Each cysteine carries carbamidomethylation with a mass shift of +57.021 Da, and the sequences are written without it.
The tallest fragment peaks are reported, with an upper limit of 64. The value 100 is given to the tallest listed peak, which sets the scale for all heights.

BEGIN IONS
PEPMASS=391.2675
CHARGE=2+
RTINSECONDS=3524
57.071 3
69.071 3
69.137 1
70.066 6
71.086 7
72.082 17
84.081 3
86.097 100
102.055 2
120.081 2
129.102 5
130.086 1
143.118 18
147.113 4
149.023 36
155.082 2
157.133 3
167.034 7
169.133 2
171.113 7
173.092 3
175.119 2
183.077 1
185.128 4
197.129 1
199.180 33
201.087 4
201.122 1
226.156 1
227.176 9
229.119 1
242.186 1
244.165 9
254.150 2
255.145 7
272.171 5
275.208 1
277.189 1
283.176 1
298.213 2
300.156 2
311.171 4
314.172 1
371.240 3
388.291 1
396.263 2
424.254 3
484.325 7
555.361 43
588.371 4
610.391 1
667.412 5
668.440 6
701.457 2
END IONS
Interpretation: IIALVPR 50%; or LLALVPR 50%
Precursor neutral mass: 780.520 Da
Peak labels (top candidate): 86.097 is imm(L/I), 555.361 is y5, 199.180 is a2, 72.082 is imm(V), 227.176 is b2, 255.145 is y2-NH3, 484.325 is y4, 668.440 is y6, 70.066 is imm(P), 272.171 is y2, 185.128 is internal-IA, 371.240 is y3, 157.133 is internal-IA-CO, 298.213 is b3, 175.119 is y1, 169.133 is internal-VP-CO, 197.129 is internal-VP

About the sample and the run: Taxon: Methylocystis hydrogenophila. Sample conditions: strain: SC2; material: cells. The proteins were cleaved with trypsin. For these measurements the instrument was Q Exactive.